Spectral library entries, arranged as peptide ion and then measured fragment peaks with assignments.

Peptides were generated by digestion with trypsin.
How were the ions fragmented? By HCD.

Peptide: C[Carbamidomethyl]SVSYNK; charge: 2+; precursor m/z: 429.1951
511.25[100%] (y4)
261.16[64%] (y2)
129.10[63%] (y1-18)
133.04[57%] (a1)
220.07[50%] (a2)
610.32[48%] (y5)
697.35[41%] (y6)
248.07[34%] (b2)
226.12[34%]
424.22[27%] (y3)
329.13[27%] (b3-18)
157.06[25%]
136.08[24%] (imm. Y)
359.03[23%]
244.13[22%] (y2-17)
230.06[22%] (b2-18)
147.11[21%] (y1)
223.11[19%] (internal SY-28)
203.05[16%]
175.05[16%]
130.09[15%] (y1-17)
251.10[14%] (internal SY)
416.16[13%] (b4-18)
187.11[11%] (internal SV)
347.14[11%] (b3)
116.02[11%]
129.07[11%]
139.05[10%]
159.11[9%] (internal SV-28)
614.29[9%]
278.11[9%] (internal YN)
209.09[8%]
420.19[8%] (precursor-18^2+)
111.06[7%]
243.15[7%] (y2-18)
365.15[7%] (internal SYN)
366.13[7%]
202.06[7%]
161.04[6%]
208.95[6%]
Estimated probability: 99%